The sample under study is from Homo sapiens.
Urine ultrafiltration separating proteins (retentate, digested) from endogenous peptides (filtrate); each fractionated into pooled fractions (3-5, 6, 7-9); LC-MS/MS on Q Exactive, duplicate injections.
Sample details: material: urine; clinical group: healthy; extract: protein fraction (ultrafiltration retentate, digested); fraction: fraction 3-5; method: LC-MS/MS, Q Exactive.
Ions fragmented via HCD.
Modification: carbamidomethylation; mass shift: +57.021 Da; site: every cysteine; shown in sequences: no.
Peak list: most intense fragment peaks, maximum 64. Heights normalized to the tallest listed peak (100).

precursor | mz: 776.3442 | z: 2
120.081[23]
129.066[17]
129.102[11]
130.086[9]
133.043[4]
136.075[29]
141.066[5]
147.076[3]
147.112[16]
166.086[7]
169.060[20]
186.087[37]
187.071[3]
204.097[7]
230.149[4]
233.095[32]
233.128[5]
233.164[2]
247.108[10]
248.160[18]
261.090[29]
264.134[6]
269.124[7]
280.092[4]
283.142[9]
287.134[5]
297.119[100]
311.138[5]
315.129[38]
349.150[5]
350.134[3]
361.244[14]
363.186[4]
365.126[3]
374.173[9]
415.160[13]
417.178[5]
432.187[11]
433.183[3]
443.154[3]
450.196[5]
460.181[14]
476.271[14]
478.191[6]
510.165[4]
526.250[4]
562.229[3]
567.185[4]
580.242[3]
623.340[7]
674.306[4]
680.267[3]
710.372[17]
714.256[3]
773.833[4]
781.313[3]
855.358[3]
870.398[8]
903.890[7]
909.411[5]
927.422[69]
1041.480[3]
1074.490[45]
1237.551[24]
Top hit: EGQYFGCSFDLTK (0.99)
PTMs: only the fixed ones; Molecular formula: C69H98N16O23S; Error: +1.7 ppm; Intensity explained: 72%; Bonds covered: 11 of 12; From protein: Interleukin-13 receptor subunit alpha-1 (IL13RA1, P78552); Location: 179-191; Taxon: Homo sapiens; Measured neutral mass: 1550.674 Da; Stretches of unproven order: E1-G2
Assignments:
immonium F 120.081
y1-H2O 129.102
y1-NH3 130.086
immonium C(cam) 133.043
immonium Y 136.075
y1 147.112
b2-H2O 169.060
int(GQ) 186.087
b2 187.071
y2-H2O 230.149
y2 248.160
int(YF-CO) 283.142
a3 287.134
b3-H2O 297.119
int(YF) 311.138
b3 315.129
int(GQY) 349.150
int(SFD) 350.134
y3 361.244
int(FGC) 365.126
a4 450.196
b4-H2O 460.181
y4 476.271
b4 478.191
int(CSFD) 510.165
y5 623.340
y11-H2O^2+ 674.306
y6 710.372
y7 870.398
y8-H2O 909.411
y8 927.422
y9 1074.490
y10 1237.551